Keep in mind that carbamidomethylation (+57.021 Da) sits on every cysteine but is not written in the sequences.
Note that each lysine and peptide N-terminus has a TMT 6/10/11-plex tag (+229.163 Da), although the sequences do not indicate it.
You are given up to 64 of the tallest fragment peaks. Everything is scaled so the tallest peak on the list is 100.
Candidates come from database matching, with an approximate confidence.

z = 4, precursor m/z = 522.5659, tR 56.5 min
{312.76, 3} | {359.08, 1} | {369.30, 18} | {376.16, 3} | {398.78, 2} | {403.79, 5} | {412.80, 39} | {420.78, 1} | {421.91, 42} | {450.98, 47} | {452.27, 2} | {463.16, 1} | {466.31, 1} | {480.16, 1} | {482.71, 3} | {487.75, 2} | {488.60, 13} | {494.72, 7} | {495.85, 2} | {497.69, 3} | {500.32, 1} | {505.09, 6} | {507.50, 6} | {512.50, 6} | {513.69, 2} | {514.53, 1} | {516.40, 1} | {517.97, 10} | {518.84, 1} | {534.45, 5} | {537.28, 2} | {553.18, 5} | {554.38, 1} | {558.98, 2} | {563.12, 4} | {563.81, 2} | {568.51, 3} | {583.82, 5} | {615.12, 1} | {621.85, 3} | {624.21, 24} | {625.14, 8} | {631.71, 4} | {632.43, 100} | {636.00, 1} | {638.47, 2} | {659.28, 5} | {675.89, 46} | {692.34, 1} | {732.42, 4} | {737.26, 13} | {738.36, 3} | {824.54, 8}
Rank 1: LPLAISPVARPQGHVFR (very high)
Formula: C94[13C]4H160N27[15N]O22 | Calculated mass: 2086.2367 Da | Error: -1.0 ppm | Share of listed intensity explained: 78% | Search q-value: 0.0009 | From protein: Tubulin--tyrosine ligase-like protein 12 (Ttll12, Q3UDE2) | Stretches of unproven order: L1-L3, V8-R17
Annotation: 369.30 is b5^2 | 412.80 is b6^2 | 421.91 is y11^3 | 450.98 is y12^3 | 488.60 is y13^3 | 517.97 is prec-18^4 | 553.18 is b3 | 583.82 is y10^2 | 624.21 is b4 or b10^2 | 632.43 is y11^2 | 675.89 is y12^2 | 732.42 is y13^2 | 737.26 is b5 | 738.36 is b5 iso1 | 824.54 is y15^2 or b6

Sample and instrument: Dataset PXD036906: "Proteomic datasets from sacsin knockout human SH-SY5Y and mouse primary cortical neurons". The biological source of the sample is Mus musculus. Cleaved with trypsin. Ion dissociation was performed by CID. Low-resolution MS/MS; allow 0.5 m/z on fragment masses.